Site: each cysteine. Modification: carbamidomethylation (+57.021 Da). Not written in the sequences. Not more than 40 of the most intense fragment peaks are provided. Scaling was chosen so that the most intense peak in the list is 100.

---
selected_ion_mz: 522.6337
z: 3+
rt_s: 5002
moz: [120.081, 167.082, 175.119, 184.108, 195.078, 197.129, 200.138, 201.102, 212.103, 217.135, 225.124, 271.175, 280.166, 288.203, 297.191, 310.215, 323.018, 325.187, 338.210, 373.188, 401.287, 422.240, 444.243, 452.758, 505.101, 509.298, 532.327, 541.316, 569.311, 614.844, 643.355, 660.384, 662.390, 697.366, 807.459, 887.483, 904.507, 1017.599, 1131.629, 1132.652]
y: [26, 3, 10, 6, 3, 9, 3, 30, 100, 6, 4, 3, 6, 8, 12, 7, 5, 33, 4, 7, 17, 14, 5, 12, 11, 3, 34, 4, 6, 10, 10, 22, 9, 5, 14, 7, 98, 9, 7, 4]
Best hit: [-18.0106]-ELIPNIPFQMLLR
Estimated confidence: 70%
Not ruled out: none of these (prob. 30%)
Observed mass: 1564.879 Da
Fragment assignments:
ion	m/z
immonium F	120.081
y1	175.119
int(PN-CO)	184.108
a2	197.129
int(PN)	212.103
b2	225.124
y2-NH3	271.175
y2	288.203
a3	310.215
int(IPN)	325.187
b3	338.210
int(PFQ)	373.188
y3	401.287
int(PNIP)	422.240
y7-NH3 2+	444.243
y7 2+	452.758
y8 2+	509.298
y4	532.327
int(PNIPF)	569.311
y10 2+	614.844
y5-NH3	643.355
y5	660.384
b6	662.390
int(PNIPFQ)	697.366
y6	807.459
y7-NH3	887.483
y7	904.507
y8	1017.599
y9	1131.629

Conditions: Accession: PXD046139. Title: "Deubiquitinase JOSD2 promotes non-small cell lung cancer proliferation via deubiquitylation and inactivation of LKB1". Organism of origin: Homo sapiens. The sample: material: cell lysate affinity pull-down. The peptides come from proteins digested with trypsin. Tandem mass spectra were obtained on Q Exactive Plus by means of HCD fragmentation.